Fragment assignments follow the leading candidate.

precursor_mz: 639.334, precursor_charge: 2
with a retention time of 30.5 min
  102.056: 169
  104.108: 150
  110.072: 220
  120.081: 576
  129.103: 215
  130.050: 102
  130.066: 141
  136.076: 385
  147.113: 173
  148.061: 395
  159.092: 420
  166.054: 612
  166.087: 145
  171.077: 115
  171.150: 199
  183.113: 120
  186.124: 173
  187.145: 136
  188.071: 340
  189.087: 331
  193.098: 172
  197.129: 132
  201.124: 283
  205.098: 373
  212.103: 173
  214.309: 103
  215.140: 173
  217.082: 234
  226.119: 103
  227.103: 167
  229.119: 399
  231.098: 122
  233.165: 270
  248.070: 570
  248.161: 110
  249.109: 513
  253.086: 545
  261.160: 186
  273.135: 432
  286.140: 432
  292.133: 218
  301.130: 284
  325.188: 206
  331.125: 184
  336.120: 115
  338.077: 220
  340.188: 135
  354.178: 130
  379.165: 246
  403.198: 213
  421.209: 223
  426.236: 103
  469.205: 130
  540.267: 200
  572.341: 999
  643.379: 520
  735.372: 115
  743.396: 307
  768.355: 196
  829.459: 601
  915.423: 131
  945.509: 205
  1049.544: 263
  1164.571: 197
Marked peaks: 147.113 y1, 248.161 y2, 572.341 y5, 643.379 y6, 829.459 y7, 1049.544 y9, 1164.571 y10, 229.119 b2, 286.140 b3, 129.103 y1-H2O, 201.124 a2, 325.188 internal PNI, 336.120 internal DGY, 426.236 internal PNIT, 136.076 imm Y, 159.092 imm W
Sequences that fit:
- IDGYWAPNITK [99%]
Modifications: none
Molecular formula: C60H88N14O17
Intensity explained: 32%
Precursor neutral mass: 1276.653 Da
Peptide ends: one end was not made by the enzyme

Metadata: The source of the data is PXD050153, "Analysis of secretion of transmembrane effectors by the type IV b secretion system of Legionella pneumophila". The sample was taken from Legionella pneumophila. Enzyme: trypsin. Acquisition: HCD on Q Exactive.